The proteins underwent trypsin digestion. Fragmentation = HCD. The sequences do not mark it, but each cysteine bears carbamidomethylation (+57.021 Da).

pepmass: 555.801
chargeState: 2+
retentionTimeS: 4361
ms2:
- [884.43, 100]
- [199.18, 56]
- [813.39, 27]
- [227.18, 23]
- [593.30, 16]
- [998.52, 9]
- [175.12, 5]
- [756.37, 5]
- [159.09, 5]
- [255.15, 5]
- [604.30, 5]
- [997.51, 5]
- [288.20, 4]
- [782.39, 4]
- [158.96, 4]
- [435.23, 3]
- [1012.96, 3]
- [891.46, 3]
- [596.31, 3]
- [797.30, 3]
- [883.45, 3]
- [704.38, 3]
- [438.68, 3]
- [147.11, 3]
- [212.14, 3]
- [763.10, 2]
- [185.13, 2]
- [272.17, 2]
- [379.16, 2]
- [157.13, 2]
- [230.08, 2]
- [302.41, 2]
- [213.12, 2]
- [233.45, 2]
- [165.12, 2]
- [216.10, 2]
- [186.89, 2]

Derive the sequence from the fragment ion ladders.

Precursor m/z 555.801 at 2+ works out to 1109.587 Da neutral mass.

y ladder as read from the C-terminus, with water plus a proton (19.018) as the base:
y1 175.12: +156.10 = R
y2 272.17: +97.05 = P
y3 435.23: +163.06 = Y
y5 593.30: +158.07 = possibly A + S, or G + T (order not shown)
y6 756.37: +163.07 = Y
y7 813.39: +57.02 = G
y8 884.43: +71.04 = A
y9 997.51: +113.08 = L/I
From the final y ion to the full peptide (MH+): 113.08 = L/I

Reading, N- to C-terminus: LLAGY[gap 158.07]YPR (unresolved stretches are given as masses). L is written for L/I.

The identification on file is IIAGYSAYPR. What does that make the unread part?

- SA: calculated 158.069, observed 158.07
The peptide's calculated mass is 1109.587 Da.

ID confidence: 99%
Labelled peaks: y_1+ (175.12) | y_2+ (272.17) | y_3+ (435.23) | y_5+ (593.30) | y_6+ (756.37) | y_7+ (813.39) | y_8+ (884.43) | y_9+ (997.51) | b_2+ (227.18) | y_2-NH3+ (255.15) | a_2+ (199.18) | int(IA-CO) (157.13) | int(IA) (185.13)